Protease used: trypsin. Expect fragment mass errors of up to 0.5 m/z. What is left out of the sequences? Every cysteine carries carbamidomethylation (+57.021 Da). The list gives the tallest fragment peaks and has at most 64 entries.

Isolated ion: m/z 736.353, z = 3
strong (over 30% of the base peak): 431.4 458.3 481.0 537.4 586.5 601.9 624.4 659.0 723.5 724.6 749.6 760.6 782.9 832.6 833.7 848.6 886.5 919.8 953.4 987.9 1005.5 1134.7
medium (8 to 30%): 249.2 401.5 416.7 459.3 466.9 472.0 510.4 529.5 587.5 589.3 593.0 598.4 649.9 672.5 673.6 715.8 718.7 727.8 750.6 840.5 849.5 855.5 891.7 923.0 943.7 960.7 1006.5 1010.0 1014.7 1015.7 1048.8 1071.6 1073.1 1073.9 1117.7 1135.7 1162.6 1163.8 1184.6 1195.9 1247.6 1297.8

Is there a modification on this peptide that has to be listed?
No, nothing to report.

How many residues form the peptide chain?
The peptide has 19 residues.

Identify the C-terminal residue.
Lysine, written K.

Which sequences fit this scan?
HTDHSILGVIENMSYFESK
Assignment confidence: confident

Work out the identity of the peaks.
510.4 (y4), 673.6 (y5), 760.6 (y6), 891.7 (y7), 1005.5 (y8), 1134.7 (y9), 1247.6 (y10), 624.4 (y10^2), 431.4 (b8^2), 960.7 (b9), 481.0 (b9^2), 1073.9 (b10), 537.4 (b10^2), 601.9 (b11^2), 724.6 (b13^2), 923.0 (b16^2), 987.9 (b17^2), 472.0 (b9-H2O^2), 593.0 (b11-H2O^2), 840.5 (b15-H2O^2), 659.0 (b12^2 or b17^3), 1006.5 (y8+i), 1135.7 (y9+i)

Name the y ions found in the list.
y4, y5, y6, y7, y8, y9 and y10.

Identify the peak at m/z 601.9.
Peak m/z 601.9 -> b11^2: the first 11 residues (HTDHSILGVIE), charge 2+.

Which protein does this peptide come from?
Iron-sulfur cluster carrier protein (NWMN_2067, A0A0H3K9T9), residues 267 to 285.

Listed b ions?
b8, b9, b10, b11, b13, b16 and b17.